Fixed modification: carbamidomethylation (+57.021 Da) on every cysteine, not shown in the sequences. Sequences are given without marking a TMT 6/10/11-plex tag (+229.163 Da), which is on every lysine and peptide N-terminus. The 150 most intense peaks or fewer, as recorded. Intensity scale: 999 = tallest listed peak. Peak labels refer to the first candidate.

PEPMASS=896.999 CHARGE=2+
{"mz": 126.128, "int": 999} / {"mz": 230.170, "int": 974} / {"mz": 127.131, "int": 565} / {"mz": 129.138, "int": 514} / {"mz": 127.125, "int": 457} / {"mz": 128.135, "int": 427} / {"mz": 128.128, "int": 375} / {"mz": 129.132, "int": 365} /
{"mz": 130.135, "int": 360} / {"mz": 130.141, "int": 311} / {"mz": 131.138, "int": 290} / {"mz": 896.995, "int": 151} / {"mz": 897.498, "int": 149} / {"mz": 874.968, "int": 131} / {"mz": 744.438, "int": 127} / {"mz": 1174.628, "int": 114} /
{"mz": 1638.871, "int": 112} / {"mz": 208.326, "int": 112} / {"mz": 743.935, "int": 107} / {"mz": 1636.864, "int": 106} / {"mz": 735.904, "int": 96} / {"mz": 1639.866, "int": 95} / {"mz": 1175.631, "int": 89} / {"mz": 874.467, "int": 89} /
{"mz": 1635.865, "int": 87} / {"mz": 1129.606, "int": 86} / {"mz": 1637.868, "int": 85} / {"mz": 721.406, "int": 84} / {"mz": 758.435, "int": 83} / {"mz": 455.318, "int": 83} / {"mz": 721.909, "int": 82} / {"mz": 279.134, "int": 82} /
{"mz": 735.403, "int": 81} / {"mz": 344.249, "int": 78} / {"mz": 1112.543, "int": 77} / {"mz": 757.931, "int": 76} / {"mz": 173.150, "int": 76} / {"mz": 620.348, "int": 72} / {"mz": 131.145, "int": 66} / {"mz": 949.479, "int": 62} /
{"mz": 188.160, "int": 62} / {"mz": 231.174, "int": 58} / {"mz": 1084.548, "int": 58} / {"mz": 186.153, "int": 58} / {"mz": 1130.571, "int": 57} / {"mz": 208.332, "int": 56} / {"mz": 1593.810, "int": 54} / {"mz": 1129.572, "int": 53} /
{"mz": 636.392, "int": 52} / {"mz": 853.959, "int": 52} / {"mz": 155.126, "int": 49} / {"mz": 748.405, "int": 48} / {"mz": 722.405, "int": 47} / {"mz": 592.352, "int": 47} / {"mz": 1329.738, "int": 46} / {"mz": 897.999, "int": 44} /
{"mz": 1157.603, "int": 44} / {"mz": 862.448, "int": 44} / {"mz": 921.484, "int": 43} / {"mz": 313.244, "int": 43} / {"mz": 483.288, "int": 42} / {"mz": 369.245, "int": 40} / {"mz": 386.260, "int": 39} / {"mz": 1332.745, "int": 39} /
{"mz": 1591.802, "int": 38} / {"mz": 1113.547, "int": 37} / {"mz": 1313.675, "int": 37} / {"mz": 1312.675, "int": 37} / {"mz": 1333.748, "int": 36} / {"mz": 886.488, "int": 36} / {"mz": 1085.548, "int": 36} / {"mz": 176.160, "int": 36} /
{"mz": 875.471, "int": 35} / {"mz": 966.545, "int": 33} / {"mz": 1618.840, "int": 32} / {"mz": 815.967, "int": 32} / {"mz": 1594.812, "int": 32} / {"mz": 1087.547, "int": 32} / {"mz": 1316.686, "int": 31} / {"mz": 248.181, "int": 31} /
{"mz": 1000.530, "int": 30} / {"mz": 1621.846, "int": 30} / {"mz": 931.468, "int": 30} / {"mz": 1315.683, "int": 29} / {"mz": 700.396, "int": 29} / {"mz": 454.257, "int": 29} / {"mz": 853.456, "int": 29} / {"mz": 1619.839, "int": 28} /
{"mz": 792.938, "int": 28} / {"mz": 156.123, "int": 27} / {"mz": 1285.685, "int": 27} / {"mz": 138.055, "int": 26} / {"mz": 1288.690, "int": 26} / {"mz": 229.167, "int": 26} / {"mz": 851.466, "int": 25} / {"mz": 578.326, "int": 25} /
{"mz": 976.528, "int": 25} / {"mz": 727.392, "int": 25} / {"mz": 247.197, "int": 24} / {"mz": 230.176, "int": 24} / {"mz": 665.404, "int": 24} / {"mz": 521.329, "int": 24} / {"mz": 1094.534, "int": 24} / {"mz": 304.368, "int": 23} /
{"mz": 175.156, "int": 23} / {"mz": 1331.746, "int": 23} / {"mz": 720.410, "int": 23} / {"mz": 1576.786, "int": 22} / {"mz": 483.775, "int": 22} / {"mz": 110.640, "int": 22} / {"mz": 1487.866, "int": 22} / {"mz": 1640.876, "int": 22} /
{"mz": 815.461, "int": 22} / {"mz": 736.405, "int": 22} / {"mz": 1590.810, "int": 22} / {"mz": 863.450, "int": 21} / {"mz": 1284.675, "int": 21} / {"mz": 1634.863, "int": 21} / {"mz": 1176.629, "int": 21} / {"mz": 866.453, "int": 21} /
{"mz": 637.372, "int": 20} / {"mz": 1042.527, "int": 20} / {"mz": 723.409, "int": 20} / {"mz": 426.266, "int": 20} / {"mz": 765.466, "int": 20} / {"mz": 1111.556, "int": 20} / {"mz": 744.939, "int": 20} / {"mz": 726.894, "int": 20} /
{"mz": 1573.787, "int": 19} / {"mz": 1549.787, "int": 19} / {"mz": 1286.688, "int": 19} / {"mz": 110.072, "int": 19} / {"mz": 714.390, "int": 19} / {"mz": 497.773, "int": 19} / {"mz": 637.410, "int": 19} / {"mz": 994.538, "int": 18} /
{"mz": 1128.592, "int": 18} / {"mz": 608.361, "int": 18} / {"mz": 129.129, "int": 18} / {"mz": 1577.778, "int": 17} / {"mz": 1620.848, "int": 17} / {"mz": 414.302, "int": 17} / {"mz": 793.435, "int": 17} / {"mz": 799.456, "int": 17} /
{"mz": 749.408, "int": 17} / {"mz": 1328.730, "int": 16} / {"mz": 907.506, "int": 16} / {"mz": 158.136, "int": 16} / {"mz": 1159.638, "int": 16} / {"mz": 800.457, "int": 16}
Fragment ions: no ion series assigned
Match: no confident match
Neutral mass: 1791.983 Da

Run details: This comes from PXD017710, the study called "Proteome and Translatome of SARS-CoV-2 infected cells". The sample comes from Homo sapiens. Sample details: run type: fraction series; material: cells; fraction: 5. Cleaved with trypsin. Instrument and fragmentation method: Q Exactive HF, HCD.